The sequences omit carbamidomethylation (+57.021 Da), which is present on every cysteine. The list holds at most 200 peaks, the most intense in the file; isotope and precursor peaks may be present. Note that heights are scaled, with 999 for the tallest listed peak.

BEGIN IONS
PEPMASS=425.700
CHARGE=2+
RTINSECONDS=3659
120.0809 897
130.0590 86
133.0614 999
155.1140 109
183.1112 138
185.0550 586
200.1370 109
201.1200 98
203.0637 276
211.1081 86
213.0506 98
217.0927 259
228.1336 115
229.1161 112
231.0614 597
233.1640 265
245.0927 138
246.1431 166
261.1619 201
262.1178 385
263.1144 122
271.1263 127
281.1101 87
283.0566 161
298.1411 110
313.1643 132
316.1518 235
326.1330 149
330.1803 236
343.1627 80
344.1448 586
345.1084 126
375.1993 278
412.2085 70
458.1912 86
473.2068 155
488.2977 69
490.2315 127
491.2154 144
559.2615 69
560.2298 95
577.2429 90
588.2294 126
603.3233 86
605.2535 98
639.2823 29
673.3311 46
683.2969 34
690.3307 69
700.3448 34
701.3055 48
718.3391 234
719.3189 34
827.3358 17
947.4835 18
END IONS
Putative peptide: DDLFNIN, near certain, 98%
Intensity explained: 65%; Specificity: one end was not made by the enzyme; Stretches of unproven order: none
Ion assignments:
* 133.0614 = y1
* 120.0809 = immonium F
* 231.0614 = b2
* 344.1448 = b3
* 262.1178 = internal FN
* 375.1993 = internal LFN
* 203.0637 = a2
* 233.1640 = internal LF-CO
* 316.1518 = a3
* 718.3391 = b6
* 261.1619 = internal LF
* 246.1431 = y2
* 473.2068 = b4-H2O
* 326.1330 = b3-H2O
* 491.2154 = b4
* 490.2315 = y4-NH3
* 588.2294 = b5-NH3
* 228.1336 = y2-H2O
* 229.1161 = y2-NH3
* 213.0506 = b2-H2O
* 605.2535 = b5
* 603.3233 = y5-NH3
* 343.1627 = y3-NH3
* 701.3055 = b6-NH3

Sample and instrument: Conditions of this sample: organism: Physcomitrella patens. Digested with trypsin. The data come from TripleTOF 5600.